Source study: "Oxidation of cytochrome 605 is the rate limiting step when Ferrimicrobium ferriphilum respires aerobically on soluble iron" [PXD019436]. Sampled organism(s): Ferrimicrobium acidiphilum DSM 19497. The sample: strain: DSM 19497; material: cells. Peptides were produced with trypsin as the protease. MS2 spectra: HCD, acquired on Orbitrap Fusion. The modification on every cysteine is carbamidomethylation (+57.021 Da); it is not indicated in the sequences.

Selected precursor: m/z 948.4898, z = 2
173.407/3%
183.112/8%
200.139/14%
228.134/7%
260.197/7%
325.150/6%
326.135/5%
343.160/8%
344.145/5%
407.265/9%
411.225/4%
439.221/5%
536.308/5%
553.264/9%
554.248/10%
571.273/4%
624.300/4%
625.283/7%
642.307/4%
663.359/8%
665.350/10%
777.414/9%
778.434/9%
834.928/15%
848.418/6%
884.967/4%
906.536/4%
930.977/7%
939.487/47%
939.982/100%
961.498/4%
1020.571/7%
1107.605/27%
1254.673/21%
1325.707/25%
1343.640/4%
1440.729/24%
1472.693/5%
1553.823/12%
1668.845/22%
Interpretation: QVDLDAFSNKIEEFLK
Conf.: 0.99
Runners-up: -
Elemental formula: C86H134N20O28
Calculated mass: 1894.9676 Da
Share of listed intensity explained: 93%
Bonds covered: 13 of 15
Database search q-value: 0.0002
Source protein: Uncharacterized protein (FEAC_18280, A0A0D8FTL5)
Location: 13-28
Observed mass: 1894.965 Da
Order taken from the database: Q1-V2, L15-K16
Fragment ions:
m/z 200.14: a2
m/z 228.13: b2
m/z 260.20: y2
m/z 325.15: b3-H2O
m/z 326.14: b3-NH3
m/z 343.16: b3
m/z 344.15: internal-DLD
m/z 407.27: y3
m/z 439.22: b4-NH3
m/z 536.31: y4
m/z 553.26: b5-H2O
m/z 554.25: b5-NH3
m/z 571.27: b5
m/z 624.30: b6-H2O
m/z 625.28: b6-NH3
m/z 642.31: b6
m/z 663.36: y11^2
m/z 665.35: y5
m/z 777.41: y13^2
m/z 778.43: y6
m/z 834.93: y14^2
m/z 906.54: y7
m/z 939.49: parent-H2O^2
m/z 939.98: parent-NH3^2
m/z 1020.57: y8
m/z 1107.61: y9
m/z 1254.67: y10
m/z 1325.71: y11
m/z 1343.64: b12-NH3
m/z 1440.73: y12
m/z 1472.69: b13-NH3
m/z 1553.82: y13
m/z 1668.85: y14